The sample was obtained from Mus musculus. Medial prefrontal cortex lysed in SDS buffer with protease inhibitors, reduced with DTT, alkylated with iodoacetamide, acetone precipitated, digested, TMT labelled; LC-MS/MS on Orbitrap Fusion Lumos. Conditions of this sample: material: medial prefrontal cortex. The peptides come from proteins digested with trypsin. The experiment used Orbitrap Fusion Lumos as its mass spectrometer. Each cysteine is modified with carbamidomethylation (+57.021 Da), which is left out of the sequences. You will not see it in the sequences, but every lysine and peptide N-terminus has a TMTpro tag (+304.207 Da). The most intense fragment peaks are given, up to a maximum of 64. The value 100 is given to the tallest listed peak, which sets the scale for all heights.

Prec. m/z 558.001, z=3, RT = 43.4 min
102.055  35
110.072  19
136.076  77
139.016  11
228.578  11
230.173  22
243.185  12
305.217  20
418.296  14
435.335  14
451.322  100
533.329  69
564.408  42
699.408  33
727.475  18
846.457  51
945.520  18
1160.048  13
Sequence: LDPSEVYLK
Estimated probability: 0.99
Calculated mass: 1670.9740 Da; Bond coverage: 6 of 8; Taxon: Mus musculus; Measured neutral mass: 1670.981 Da; Order not fixed by the main ion series: P3-E5
Peak assignments:
102.055  35 E immonium
110.072  19 n/a
136.076  77 Y immonium
139.016  11 n/a
228.578  11 n/a
230.173  22 n/a
243.185  12 n/a
305.217  20 cleaved tag
418.296  14 b1
435.335  14 n/a
451.322  100 y1
533.329  69 b2
564.408  42 y2
699.408  33 b4-H2O
727.475  18 y3
846.457  51 b5
945.520  18 b6
1160.048  13 n/a